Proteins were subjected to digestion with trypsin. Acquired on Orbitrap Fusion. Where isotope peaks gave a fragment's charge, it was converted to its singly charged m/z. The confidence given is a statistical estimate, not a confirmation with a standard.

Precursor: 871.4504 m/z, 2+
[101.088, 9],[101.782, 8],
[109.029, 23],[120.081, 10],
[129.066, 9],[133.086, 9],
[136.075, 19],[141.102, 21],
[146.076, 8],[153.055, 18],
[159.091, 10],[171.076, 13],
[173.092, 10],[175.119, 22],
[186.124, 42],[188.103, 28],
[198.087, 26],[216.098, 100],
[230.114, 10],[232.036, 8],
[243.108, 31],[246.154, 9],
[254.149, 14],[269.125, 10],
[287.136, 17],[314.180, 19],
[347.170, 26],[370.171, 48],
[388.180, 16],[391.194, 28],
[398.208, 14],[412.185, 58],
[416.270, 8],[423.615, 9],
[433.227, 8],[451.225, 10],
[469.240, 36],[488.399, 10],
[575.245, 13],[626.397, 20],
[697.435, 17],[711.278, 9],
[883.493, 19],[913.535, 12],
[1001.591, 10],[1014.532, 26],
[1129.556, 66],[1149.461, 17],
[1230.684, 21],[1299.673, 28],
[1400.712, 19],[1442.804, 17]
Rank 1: GANVTGIDMGEAPLAVAR
Match probability: 99%
Alternatives: nothing close
PTMs: none; Elemental formula: C73H124N22O25S; Explained intensity: 25%; Backbone bonds with an ion: 11 of 17; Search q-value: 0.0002; Order taken from the database: G1-A2, G6-I7, G10-E11, P13-V16
Interpreted peaks:
  1129.556 y11
  243.108 b3
  1299.673 y13
  1014.532 y10
  175.119 y1
  626.397 y6
  1400.712 y14
  883.493 y9
  697.435 y7
  246.154 y2
  129.066 b2